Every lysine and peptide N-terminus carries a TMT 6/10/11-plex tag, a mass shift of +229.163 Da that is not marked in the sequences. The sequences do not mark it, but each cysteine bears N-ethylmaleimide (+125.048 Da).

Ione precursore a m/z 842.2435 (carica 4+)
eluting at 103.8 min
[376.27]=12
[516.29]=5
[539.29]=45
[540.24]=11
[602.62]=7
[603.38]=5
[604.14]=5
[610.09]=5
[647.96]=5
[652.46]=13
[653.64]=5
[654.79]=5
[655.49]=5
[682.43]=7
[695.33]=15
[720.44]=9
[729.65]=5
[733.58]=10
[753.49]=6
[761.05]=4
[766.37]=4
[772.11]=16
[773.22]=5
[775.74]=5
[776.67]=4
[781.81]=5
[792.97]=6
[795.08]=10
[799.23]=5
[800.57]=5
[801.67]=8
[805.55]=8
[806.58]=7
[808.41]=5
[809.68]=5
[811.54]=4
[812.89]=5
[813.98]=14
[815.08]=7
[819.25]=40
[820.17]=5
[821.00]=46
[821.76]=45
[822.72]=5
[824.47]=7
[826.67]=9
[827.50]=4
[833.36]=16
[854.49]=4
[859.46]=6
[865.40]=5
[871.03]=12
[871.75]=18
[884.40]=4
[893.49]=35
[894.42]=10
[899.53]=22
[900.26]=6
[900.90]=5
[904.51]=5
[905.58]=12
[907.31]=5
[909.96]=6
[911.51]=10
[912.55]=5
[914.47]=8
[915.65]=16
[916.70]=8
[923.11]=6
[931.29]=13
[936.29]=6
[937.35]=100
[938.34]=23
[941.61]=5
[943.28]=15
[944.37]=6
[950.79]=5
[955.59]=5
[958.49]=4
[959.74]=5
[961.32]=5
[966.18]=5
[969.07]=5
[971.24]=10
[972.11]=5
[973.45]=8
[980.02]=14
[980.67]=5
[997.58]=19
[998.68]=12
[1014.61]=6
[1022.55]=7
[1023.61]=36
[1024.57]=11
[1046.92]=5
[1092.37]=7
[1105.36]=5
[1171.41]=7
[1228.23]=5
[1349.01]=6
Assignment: EKISALQSAGVVVSMSPAQLGTTIYK, probability 99%
Modified residues: only the fixed ones
Formula: C142[13C]12H260N33[15N]3O44S
Calculated monoisotopic mass: 3364.9248 Da
Precursor mass error: +5.9 ppm
Bond coverage: 10 of 25
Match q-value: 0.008
Protein's organism: Mus musculus
Neutral mass: 3364.945 Da
Order not shown by the fragments: E1-V11, S14-M15, P17-L20
Fragment ions:
376.27	y1
539.29	y2
540.24	y2 M+1
652.46	y3
653.64	y3 M+1
753.49	y4
772.11	b11(2+)
801.67	a3
811.54	b3-H2O
854.49	y5
871.03	b13(2+)
893.49	y6-H2O
894.42	y6-H2O M+1
899.53	b4-NH3
905.58	b14-H2O(2+)
911.51	y6
971.24	b15-H2O(2+)
980.02	b15(2+)
1023.61	b16(2+)
1228.23	b20(2+)

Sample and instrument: Source organism: Mus musculus. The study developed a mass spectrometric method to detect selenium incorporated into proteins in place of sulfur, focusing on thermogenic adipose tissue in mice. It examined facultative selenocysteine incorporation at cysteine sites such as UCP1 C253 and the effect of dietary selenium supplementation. Proteins were cut into peptides with trypsin. How were the spectra acquired? On LTQ Orbitrap Velos, using CID. The fragment scans are low resolution (about ±0.5 m/z).